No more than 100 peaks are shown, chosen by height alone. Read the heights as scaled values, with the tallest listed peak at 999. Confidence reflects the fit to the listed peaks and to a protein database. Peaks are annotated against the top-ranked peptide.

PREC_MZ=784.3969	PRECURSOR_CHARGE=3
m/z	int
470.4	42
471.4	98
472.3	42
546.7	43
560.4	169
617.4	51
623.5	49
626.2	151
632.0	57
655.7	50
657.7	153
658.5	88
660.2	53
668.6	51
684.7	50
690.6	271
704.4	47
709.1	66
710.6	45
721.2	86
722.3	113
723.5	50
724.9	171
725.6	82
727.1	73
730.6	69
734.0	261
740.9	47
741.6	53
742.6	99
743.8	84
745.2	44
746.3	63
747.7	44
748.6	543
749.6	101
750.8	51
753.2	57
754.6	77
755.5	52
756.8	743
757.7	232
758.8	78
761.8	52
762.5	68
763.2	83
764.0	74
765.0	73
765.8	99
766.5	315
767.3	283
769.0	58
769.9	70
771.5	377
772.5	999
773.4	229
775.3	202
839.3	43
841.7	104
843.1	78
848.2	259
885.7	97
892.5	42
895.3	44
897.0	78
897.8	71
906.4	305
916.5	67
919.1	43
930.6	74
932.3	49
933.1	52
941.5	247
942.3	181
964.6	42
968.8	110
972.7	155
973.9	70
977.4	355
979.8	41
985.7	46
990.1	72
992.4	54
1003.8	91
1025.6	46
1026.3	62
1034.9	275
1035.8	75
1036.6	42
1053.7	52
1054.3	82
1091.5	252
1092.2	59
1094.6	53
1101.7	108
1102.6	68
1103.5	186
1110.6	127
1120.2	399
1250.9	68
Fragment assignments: 471.4 (y5), 657.7 (y6 +W), 772.5 (y7 +D), 885.7 (y8 +L), 972.7 (y9 +S), 1101.7 (y10 +E), 841.7 (y15++), 906.4 (y16++ +E), 977.4 (y18++ +AA), 1034.9 (y19++ +D), 1091.5 (y20++ +L), 470.4 (b5), 741.6 (b8 +AEA), 560.4 (b11++ +QHL), 1250.9 (b12 +M), 626.2 (b12++), 734.0 (b14++ +ES), 848.2 (b16++ +LD), 1103.5 (b21++), 754.6 (y7-H2O), 472.3 (y5 isotope), 773.4 (y7 isotope), 973.9 (y9 isotope), 1102.6 (y10 isotope)
Ranking:
1. LGLDAAEAQHLMESLDWPGAVK (leaning)
2. IGLDAAEAQHLMESLDWPGAVK (doubtful)

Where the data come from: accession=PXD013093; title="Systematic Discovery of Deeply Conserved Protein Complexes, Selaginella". The sample was obtained from Selaginella moellendorffii. Recorded for this sample: run type: fraction series; material: green tissue; extract: native protein extract, size exclusion chromatography; fraction: SEC fraction 30. Cleavage enzyme: trypsin. Instrument = Orbitrap Fusion Lumos. Fragment tolerance: 0.5 m/z.